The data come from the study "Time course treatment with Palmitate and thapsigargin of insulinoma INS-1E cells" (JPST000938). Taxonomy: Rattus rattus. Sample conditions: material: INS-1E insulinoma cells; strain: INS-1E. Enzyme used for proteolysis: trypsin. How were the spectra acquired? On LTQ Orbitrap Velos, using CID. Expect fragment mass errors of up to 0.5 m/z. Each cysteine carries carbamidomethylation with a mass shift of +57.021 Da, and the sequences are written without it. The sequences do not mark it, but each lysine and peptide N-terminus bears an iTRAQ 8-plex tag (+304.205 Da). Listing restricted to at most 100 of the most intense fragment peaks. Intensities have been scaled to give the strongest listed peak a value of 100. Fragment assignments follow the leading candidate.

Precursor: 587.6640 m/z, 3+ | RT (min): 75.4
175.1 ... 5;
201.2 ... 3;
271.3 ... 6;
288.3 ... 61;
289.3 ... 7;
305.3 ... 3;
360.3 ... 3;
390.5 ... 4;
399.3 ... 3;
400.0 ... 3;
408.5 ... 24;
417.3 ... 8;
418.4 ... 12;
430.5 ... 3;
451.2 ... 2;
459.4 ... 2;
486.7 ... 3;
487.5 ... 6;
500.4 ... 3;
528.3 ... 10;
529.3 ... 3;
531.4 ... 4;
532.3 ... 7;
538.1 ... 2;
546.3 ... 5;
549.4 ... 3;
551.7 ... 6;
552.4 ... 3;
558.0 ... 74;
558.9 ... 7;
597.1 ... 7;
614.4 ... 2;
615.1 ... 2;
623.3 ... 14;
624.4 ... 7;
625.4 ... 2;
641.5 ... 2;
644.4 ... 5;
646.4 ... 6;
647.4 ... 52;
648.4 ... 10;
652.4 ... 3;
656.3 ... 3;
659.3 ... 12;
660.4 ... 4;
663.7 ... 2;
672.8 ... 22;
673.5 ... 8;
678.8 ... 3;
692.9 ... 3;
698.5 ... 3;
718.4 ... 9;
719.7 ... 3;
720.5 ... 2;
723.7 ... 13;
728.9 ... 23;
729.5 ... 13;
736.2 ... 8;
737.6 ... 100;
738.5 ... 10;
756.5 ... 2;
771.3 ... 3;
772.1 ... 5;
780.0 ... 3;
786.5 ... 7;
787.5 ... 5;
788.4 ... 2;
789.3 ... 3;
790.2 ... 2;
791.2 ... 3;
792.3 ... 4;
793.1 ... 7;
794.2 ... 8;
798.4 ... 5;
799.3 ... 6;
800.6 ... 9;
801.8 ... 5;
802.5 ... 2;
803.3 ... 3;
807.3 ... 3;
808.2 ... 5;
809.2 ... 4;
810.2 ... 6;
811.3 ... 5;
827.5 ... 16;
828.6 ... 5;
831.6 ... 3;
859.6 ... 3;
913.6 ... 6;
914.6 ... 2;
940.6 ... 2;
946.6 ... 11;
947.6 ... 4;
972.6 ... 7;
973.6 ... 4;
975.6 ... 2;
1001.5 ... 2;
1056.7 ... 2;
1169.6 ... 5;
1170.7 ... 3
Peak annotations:
b10²⁺ 737.6
y9²⁺ 558.0
y2 288.3
b3 647.4
y6²⁺ 408.5
y11²⁺ or b9²⁺ 672.8
y5 659.3
b1 418.4
b6 946.6
y4-H2O 528.3
b3 13C 648.4
b4 718.4
y3 417.3
b2 532.3
y1 175.1
y4 546.3
y5 13C 660.4
b6 13C 947.6
b5 831.6
Rank 1: LNDALDRLEELR
Assignment confidence: 0.99
Formula: C68[13C]7H129N22[15N]O25 | Calculated monoisotopic mass: 1759.9735 Da | Precursor error: -1.9 ppm | Intensity explained: 53% | Backbone bonds with an ion: 11 of 11 | Observed mass: 1759.970 Da | Order taken from the database: none